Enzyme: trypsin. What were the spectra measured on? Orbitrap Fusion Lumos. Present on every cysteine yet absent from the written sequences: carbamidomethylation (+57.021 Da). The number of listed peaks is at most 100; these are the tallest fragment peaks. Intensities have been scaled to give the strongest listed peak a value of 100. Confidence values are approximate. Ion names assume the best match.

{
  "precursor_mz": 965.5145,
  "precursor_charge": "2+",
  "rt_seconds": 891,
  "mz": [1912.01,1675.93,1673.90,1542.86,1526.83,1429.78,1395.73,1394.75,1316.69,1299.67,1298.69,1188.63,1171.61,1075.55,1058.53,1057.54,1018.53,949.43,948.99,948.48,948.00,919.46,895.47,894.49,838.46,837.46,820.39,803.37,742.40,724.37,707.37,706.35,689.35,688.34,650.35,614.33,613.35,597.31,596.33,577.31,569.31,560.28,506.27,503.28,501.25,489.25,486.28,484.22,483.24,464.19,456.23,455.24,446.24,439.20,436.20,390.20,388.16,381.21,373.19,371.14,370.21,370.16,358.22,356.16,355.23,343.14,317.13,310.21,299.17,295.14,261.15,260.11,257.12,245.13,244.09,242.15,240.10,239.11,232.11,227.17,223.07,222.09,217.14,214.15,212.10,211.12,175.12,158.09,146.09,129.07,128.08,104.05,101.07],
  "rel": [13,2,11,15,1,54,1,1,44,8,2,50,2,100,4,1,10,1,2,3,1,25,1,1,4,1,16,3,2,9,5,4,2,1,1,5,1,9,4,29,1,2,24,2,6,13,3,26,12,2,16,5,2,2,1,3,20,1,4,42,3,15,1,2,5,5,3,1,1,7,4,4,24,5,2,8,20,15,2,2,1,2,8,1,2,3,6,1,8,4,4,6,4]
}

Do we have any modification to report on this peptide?
No, nothing to report.

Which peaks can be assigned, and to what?
175.12 [y1+ +R], 506.27 [y4+ +PFS], 577.31 [y5+ +A], 706.35 [y6+ +E], 820.39 [y7+ +N], 919.46 [y8+ +V], 1018.53 [y9+ +V], 1075.55 [y10+ +G], 1188.63 [y11+ +I], 1316.69 [y12+ +Q], 1429.78 [y13+ +L], 1542.86 [y14+ +I], 1673.90 [y15+ +M], 837.46 [y15++], 257.12 [b2+ +QQ], 388.16 [b3+ +M], 501.25 [b4+ +I], 614.33 [b5+ +L], 742.40 [b6+ +Q], 158.09 [y1-NH3+], 489.25 [y4-NH3+], 560.28 [y5-NH3+], 688.34 [y6-H2O+], 803.37 [y7-NH3+], 1057.54 [y10-H2O+], 1058.53 [y10-NH3+], 1171.61 [y11-NH3+], 1298.69 [y12-H2O+], 1299.67 [y12-NH3+], 239.11 [b2-H2O+], 240.10 [b2-NH3+], 370.16 [b3-H2O+], 371.14 [b3-NH3+], 483.24 [b4-H2O+], 484.22 [b4-NH3+], 596.33 [b5-H2O+], 597.31 [b5-NH3+], 724.37 [b6-H2O+], 838.46 [b7-NH3+], 895.47 [b8-NH3+], 101.07 [a1+], 214.15 [internal-LQ-CO], 217.14 [internal-MI-CO], 227.17 [internal-IL], 232.11 [internal-QM-CO], 242.15 [internal-LQ], 244.09 [internal-NE], 245.13 [internal-MI], 260.11 [internal-QM], 299.17 [internal-QIG], 355.23 [internal-ILQ], 358.22 [internal-MIL], 370.21 [internal-GVVN], 373.19 [internal-QMI], 104.05 [imm. M]

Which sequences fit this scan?
#1 QQMILQIGVVNEAPFSR, almost certain

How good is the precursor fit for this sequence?
Referenced to the computed m/z of 965.5144, the error is +0.1 ppm.